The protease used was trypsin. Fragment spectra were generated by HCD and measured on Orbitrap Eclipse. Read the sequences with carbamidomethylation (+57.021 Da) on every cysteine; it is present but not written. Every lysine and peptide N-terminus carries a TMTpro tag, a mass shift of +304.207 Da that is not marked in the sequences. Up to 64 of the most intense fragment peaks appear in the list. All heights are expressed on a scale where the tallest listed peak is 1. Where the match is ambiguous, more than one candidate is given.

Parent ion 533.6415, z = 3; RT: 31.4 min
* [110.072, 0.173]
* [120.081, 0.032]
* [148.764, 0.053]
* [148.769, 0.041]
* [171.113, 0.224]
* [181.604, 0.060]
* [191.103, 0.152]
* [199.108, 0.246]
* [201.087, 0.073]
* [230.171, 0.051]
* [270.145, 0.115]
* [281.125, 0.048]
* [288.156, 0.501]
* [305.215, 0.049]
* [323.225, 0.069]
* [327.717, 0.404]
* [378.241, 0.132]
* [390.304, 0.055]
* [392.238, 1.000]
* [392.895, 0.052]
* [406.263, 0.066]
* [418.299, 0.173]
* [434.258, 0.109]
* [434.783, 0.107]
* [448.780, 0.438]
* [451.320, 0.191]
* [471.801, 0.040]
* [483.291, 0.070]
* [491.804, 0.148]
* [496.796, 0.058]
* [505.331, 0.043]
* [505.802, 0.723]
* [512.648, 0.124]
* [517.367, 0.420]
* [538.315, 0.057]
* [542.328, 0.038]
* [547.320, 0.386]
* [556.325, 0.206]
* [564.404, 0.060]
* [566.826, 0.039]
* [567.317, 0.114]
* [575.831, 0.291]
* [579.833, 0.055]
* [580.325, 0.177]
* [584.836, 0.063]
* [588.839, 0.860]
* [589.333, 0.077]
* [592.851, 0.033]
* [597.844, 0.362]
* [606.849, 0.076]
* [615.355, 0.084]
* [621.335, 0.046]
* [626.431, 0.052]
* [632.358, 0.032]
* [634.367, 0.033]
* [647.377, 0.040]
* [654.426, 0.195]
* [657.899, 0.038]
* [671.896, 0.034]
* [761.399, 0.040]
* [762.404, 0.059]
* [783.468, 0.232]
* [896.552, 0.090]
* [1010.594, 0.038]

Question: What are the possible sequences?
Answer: IVHELNTTVPTA [high, 99%]

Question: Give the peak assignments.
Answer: 191.103 y2 +TA, 288.156 y3 +P, 418.299 b1 +I, 517.367 b2 +V, 654.426 b3 +H, 327.717 b3++, 783.468 b4 +E, 392.238 b4++, 896.552 b5 +L, 448.780 b5++, 1010.594 b6 +N, 505.802 b6++, 556.325 b7++ +T, 606.849 b8++ +T, 270.145 y3-H2O, 496.796 b6-H2O++, 547.320 b7-H2O++, 597.844 b8-H2O++, 647.377 b9-H2O++, 390.304 a1, 626.431 a3, 171.113 int. PT-CO, 199.108 int. PT, 110.072 immonium H, 305.215 whole tag

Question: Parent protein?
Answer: Protein MIX23 (Mix23, Q8R3Q6), residues 30 to 41.

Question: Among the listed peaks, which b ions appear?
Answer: b1, b2, b3, b4, b5, b6, b7 and b8.